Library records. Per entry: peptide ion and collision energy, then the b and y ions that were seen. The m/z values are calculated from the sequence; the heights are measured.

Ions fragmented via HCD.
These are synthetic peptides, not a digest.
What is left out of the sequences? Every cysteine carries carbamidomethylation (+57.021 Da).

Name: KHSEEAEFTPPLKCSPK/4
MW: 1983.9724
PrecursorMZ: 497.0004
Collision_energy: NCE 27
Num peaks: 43
241.6215 4 b4++
244.1656 3 y2+
246.1178 1 y4++
266.1612 4 b2+
306.1428 12 b5++
309.5091 2 y8+++
331.1976 1 y3+
341.6614 25 b6++
343.1917 1 y9+++
353.1932 2 b3+
353.8296 1 b9+++
366.7073 1 y6++
406.1827 17 b7++
415.2336 7 y7++
435.2287 1 y11+++
458.9077 2 y12+++
463.7600 100 y8++
479.7169 6 b8++
482.2358 4 b4+
491.2282 4 y4+
514.2839 30 y9++
530.2407 8 b9++
544.9361 1 y14+++
573.9468 1 y15+++
587.8181 37 y10++
611.2784 9 b5+
613.6296 1 b16+++
619.3232 5 y5+
619.6331 1 y16+++
627.2935 1 b11++
652.3394 32 y11++
682.3155 9 b6+
683.8355 1 b12++
687.8579 15 y12++
732.4073 2 y6+
752.3792 3 y13++
811.3581 7 b7+
829.4600 8 y7+
926.5128 11 y8+
958.4265 1 b8+
1027.5604 1 y9+
1059.4741 1 b9+
1174.6289 1 y10+

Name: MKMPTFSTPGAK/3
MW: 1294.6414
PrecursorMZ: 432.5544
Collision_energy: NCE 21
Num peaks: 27
147.1128 2 y1+
186.6157 14 y4++
218.1499 1 y2+
237.1396 4 y5++
260.1427 10 b2+
275.1714 4 y3+
280.6556 4 y6++
295.1455 12 b5++
354.1898 13 y7++
368.6797 9 b6++
372.2242 79 y4+
391.1832 9 b3+
412.1957 3 b7++
453.2400 9 y9++
462.7195 3 b8++
473.2718 27 y5+
488.2360 2 b4+
518.7603 12 y10++
560.3038 100 y6+
582.8077 42 y11++
589.2836 24 b5+
707.3723 44 y7+
736.3521 9 b6+
808.4199 3 y8+
823.3841 4 b7+
905.4727 8 y9+
924.4318 3 b8+

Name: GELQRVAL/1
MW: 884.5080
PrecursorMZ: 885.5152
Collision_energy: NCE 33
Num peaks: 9
187.0713 12 b2+
300.1554 25 b3+
428.2140 18 b4+
458.3085 14 y4+
584.3151 78 b5+
586.3671 18 y5+
683.3835 22 b6+
699.4512 100 y6+
754.4206 24 b7+

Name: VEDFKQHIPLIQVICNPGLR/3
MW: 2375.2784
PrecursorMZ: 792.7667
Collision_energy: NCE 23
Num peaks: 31
175.1190 4 y1+
229.1183 8 b2+
344.1452 4 b3+
358.6790 2 y6++
415.2211 3 y7++
442.2773 16 y4+
442.7167 3 b7++
491.2137 3 b4+
499.2587 21 b8++
528.7845 4 y9++
556.3202 14 y5+
585.3266 3 y10++
604.3271 14 b10++
660.8691 35 b11++
690.3950 100 y12++
716.3508 46 y6+
724.8984 36 b12++
746.9371 4 y13++
774.4327 53 b13++
829.4349 65 y7+
830.9747 30 b14++
884.4261 11 b7+
910.9900 11 b15++
928.5033 36 y8+
968.0115 4 b16++
997.5101 59 b8+
1056.5619 37 y9+
1169.6460 9 y10+
1207.6470 3 b10+
1320.7311 3 b11+
1379.7827 9 y12+

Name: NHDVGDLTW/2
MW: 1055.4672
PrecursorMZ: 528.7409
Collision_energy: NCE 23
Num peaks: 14
205.0972 95 y1+
252.1091 4 b2+
306.1448 41 y2+
319.6301 1 b6++
367.1360 3 b3+
376.1721 3 b7++
419.2289 2 y3+
426.6960 18 b8++
466.2045 7 b4+
523.2260 3 b5+
591.2773 1 y5+
638.2529 16 b6+
751.3369 58 b7+
852.3846 100 b8+

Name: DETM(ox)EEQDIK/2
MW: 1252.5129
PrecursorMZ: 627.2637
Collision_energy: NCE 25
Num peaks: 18
147.1128 28 y1+
245.0768 36 b2+
260.1969 24 y2+
346.1245 16 b3+
375.2238 13 y3+
454.7051 8 y7++
493.1599 5 b4+
503.2824 13 y4+
505.2290 100 y8++
622.2025 7 b5+
632.3250 23 y5+
751.2451 8 b6+
761.3676 38 y6+
879.3036 2 b7+
908.4030 36 y7+
994.3306 6 b8+
1009.4507 41 y8+
1107.4147 7 b9+

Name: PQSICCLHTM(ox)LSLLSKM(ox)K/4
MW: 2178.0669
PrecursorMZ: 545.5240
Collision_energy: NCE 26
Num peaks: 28
147.1128 23 y1+
226.1186 74 b2+
255.1412 8 y4++
294.1482 19 y2+
311.6833 31 y5++
313.1506 4 b3+
368.2253 6 y6++
422.2432 15 y3+
426.2347 8 b4+
498.7231 6 b8++
509.2752 100 y4+
549.2469 7 b9++
585.2871 24 y14+++
592.3249 18 y10++
622.3593 71 y5+
622.7646 53 b10++
622.9818 6 y15+++
651.9925 96 y16+++
660.8544 22 y11++
679.3067 46 b11++
694.6786 9 y17+++
717.3964 18 y12++
722.8227 61 b12++
735.4433 32 y6+
779.3647 30 b13++
797.4117 16 y13++
822.4753 7 y7+
877.4270 51 y14++

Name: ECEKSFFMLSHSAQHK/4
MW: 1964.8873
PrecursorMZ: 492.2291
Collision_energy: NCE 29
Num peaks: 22
147.1128 20 y1+
284.1717 6 y2+
290.0805 3 b2+
346.8432 3 y9+++
354.1828 14 y6++
395.8660 7 y10+++
397.6988 26 y7++
412.2303 2 y3+
454.2408 66 y8++
516.5978 6 y13+++
519.7611 100 y9++
559.6119 7 y14+++
570.2994 22 y5+
593.2953 73 y10++
612.9555 10 y15+++
666.8295 10 y11++
707.3583 10 y6+
710.3455 13 y12++
774.3930 3 y13++
794.3904 17 y7+
907.4744 6 y8+
910.3982 10 b15++

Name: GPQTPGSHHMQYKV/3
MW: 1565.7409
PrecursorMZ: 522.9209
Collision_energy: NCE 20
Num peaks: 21
118.0863 2 y1+
155.0815 12 b2+
246.1812 2 y2+
283.1401 8 b3+
381.6801 1 b8++
384.1878 22 b4+
403.2049 2 y6++
450.2096 1 b9++
471.7343 2 y7++
515.7298 2 b10++
537.3031 1 y4+
543.7611 4 y9++
579.7591 2 b11++
592.2875 100 y10++
625.2940 1 b7+
642.8113 75 y11++
661.2908 5 b12++
706.8406 37 y12++
725.3383 8 b13++
762.3529 1 b8+
805.4025 1 y6+

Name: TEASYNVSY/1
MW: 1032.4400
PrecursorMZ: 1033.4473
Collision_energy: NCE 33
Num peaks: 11
182.0812 6 y1+
231.0975 100 b2+
269.1132 19 y2+
302.1347 63 b3+
368.1816 3 y3+
389.1667 32 b4+
482.2245 1 y4+
552.2300 8 b5+
666.2729 12 b6+
765.3414 15 b7+
852.3734 1 b8+

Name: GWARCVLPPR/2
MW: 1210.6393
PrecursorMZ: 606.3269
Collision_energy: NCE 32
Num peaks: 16
175.1190 40 y1+
244.1080 19 b2+
272.1717 14 y2+
369.2245 75 y3+
422.2184 5 b7++
470.7447 14 b8++
471.2463 13 b4+
482.3085 17 y4+
484.7766 9 y8++
577.8162 6 y9++
581.3770 10 y5+
730.3453 13 b6+
741.4076 34 y6+
843.4294 100 b7+
940.4822 9 b8+
1037.5349 14 b9+

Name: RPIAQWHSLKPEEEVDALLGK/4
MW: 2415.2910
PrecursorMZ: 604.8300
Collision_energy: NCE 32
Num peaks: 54
147.1128 33 y1+
204.1343 100 y2+
283.6741 3 b5++
317.2183 52 y3+
326.1752 1 b8+++
358.2211 3 y7++
367.2452 7 b3+
376.7137 3 b6++
430.3024 14 y4+
438.2823 14 b4+
438.9192 7 b11+++
445.2432 28 b7++
481.9334 7 b12+++
488.7592 33 b8++
501.3395 32 y5+
509.9470 3 y14+++
524.9476 20 b13+++
545.3013 21 b9++
555.6333 21 y15+++
566.3409 60 b5+
567.9617 42 b14+++
600.9846 16 b15+++
609.3488 18 b10++
616.3665 61 y6+
617.6597 5 y16+++
639.3269 58 b16+++
657.8751 2 b11++
663.0059 41 b17+++
664.3588 15 y12++
700.7006 4 b18+++
715.4349 34 y7+
720.9009 4 y13++
722.3964 8 b12++
738.3953 3 b19+++
752.4202 39 b6+
754.0706 5 y20+++
764.4169 26 y14++
786.9177 10 b13++
832.9464 16 y15++
844.4775 19 y8+
851.4390 23 b14++
889.4791 6 b7+
900.9732 6 b15++
925.9860 3 y16++
958.4867 11 b16++
973.5201 16 y9+
976.5112 4 b8+
994.0052 35 b17++
1050.5472 14 b18++
1089.5952 9 b9+
1102.5626 5 y10+
1199.6154 26 y11+
1217.6902 5 b10+
1327.7103 1 y12+

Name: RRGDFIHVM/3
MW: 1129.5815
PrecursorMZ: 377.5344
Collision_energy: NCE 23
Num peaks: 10
150.0583 11 y1+
243.1326 6 b4++
249.1267 8 y2+
316.6668 1 b5++
373.2088 9 b6++
386.1856 1 y3+
441.7383 100 b7++
491.2725 12 b8++
646.3381 2 y5+
745.4104 2 b6+